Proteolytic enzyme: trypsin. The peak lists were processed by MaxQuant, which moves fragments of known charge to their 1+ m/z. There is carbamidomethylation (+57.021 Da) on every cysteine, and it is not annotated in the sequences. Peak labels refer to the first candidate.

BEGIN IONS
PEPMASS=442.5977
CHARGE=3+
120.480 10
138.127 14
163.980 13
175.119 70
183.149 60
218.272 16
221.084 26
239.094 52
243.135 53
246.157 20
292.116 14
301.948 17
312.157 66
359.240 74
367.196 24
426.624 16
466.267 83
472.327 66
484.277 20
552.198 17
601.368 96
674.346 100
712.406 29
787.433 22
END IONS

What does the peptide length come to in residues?
12 residues long.

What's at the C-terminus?
It is arginine (R).

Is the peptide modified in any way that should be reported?
None to report.

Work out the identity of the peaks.
175.119 y(1) +R | 246.157 y(2) +A | 359.240 y(3) +L | 472.327 y(4) +L | 601.368 y(5) +E | 484.277 b(5) | 712.406 y(6)-NH3 | 367.196 b(4)-H2O | 466.267 b(5)-H2O | 243.135 EL internal

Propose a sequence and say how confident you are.
TPVSVLQELLAR (confidence 0.99)

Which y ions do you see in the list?
y1, y2, y3, y4 and y5.

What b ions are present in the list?
b5.

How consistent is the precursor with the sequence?
Calculated m/z: 442.5978; error: -0.1 ppm.

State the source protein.
Interferon-inducible double-stranded RNA-dependent protein kinase activator A homolog isoform X1 (LOC118269071, A0A0K0K6V6, Spodoptera frugiperda), residues 81 to 92 (other genes whose proteins hold it: 5).